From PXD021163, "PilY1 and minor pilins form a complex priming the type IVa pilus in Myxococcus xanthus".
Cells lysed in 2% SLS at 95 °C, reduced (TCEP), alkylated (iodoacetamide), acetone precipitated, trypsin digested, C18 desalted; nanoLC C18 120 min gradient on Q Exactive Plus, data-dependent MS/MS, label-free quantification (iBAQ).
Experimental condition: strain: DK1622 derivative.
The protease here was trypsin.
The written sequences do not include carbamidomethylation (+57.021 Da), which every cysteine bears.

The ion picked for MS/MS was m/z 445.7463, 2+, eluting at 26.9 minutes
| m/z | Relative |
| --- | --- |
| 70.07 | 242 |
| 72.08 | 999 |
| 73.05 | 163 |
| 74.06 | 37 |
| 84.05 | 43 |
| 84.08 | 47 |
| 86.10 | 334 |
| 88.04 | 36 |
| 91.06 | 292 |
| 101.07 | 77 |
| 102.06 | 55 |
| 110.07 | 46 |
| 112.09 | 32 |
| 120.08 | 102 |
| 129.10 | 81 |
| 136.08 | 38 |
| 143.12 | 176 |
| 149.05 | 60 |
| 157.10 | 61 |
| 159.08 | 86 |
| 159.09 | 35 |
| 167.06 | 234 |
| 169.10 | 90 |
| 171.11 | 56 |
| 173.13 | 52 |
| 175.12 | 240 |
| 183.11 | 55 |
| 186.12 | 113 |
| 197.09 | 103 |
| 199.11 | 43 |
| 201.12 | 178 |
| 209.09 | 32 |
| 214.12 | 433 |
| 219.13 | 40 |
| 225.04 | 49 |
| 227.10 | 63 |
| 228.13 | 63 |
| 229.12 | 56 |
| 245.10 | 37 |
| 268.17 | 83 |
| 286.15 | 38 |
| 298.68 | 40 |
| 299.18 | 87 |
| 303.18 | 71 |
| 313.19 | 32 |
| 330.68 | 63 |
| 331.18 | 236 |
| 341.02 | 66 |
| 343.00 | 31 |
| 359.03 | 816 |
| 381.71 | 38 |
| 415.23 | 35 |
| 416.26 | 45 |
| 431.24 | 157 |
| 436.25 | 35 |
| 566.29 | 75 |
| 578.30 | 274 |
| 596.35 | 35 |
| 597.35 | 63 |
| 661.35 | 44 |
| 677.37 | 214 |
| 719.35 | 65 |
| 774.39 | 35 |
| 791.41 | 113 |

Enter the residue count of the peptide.
Number of residues: 7.

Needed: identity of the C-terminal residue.
R = arginine.

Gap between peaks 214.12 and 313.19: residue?
Taking the difference yields 99.07, in agreement with valine (V), residue mass 99.07.

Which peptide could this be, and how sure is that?
VNVFQQR
Match confidence: 99%

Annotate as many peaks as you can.
y(1): 175.12
y(2): 303.18
y(3): 431.24
y(4): 578.30
y(5): 677.37
y(6): 791.41
b(2): 214.12
b(3): 313.19
y(2)-NH3: 286.15
y(5)-NH3²⁺: 330.68
y(6)-NH3: 774.39
b(2)-NH3: 197.09
a(2): 186.12
V immonium: 72.08
Q-NH3 immonium: 84.05
Q immonium: 101.07
R-NH3 immonium: 112.09
F immonium: 120.08